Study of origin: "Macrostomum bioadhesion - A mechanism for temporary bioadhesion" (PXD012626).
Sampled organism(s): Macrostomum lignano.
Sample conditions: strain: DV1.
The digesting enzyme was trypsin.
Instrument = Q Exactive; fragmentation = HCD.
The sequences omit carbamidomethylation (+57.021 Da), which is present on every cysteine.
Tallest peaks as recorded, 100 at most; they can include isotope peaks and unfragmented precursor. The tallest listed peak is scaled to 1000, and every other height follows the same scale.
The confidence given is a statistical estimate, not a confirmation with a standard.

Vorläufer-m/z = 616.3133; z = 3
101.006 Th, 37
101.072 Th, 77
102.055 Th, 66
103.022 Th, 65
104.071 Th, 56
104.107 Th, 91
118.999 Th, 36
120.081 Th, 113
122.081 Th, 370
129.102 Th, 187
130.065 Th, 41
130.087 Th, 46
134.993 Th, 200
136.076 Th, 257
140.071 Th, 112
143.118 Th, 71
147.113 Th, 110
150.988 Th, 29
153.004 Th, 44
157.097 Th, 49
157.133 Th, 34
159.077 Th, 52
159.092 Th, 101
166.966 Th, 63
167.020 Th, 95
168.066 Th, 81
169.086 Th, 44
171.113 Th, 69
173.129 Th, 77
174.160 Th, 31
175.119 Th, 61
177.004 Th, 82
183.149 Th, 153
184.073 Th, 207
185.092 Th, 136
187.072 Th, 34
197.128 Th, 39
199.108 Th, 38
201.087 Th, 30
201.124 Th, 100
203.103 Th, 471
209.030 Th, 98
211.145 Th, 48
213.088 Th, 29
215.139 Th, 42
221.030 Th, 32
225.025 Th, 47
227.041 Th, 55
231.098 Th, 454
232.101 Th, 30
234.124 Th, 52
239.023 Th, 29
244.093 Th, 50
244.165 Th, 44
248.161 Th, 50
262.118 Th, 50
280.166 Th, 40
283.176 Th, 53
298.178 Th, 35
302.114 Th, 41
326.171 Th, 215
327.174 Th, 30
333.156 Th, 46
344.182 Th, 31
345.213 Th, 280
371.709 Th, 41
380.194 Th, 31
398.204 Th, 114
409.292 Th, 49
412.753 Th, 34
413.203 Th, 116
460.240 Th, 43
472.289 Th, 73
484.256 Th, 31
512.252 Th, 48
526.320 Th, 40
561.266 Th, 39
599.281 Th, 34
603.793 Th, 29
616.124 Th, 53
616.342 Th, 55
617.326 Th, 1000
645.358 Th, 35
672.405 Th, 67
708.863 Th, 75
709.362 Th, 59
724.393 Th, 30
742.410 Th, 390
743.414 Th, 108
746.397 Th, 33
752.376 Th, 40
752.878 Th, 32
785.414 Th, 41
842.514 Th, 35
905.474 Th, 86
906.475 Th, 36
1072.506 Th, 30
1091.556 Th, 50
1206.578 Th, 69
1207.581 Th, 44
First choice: TEISPIDWYPGKDPTK
Certainty: 0.99
Explained intensity: 44% | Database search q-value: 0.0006 | Neutral mass: 1845.918 Da | Order not fixed by the main ion series: T1-E2, P5-I6, G11-K12
What each peak is:
102.055 → imm E
129.102 → y1-H2O
130.087 → y1-NH3
136.076 → imm Y
147.113 → y1
159.092 → imm W
203.103 → a2
213.088 → b2-H2O
231.098 → b2
232.101 → b2 13C
248.161 → y2
280.166 → int(ISP-H2O)
283.176 → int(PGK)
298.178 → int(ISP)
326.171 → b3-H2O
327.174 → b3-H2O 13C
344.182 → b3
345.213 → y3
371.709 → y7 2+
398.204 → int(PGKD)
413.203 → b4-H2O
460.240 → y4
512.252 → int(PIDW)
603.793 → y10 2+
645.358 → y6
708.863 → y12 2+
709.362 → y12 2+ 13C
724.393 → y7-H2O
742.410 → y7
743.414 → y7 13C
752.376 → y13 2+
752.878 → y13 2+ 13C
905.474 → y8
906.475 → y8 13C
1091.556 → y9
1206.578 → y10
1207.581 → y10 13C